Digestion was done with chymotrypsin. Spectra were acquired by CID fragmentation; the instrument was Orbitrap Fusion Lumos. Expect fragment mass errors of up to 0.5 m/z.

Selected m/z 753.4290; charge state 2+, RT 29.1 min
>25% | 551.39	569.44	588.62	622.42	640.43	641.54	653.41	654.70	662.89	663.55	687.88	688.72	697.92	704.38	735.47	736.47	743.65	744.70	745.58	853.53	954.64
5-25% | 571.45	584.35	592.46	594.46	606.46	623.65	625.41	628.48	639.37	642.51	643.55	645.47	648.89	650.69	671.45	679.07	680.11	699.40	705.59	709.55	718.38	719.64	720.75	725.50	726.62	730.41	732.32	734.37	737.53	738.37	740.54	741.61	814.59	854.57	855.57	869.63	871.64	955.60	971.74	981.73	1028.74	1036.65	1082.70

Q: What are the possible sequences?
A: KDIITKVANVELY
Reliability: firm, 98%

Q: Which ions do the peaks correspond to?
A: precursor-H2O++ = 744.70, b10 = 1082.70, b8 = 869.63, y9 = 1036.65, b6 = 699.40, b5 = 571.45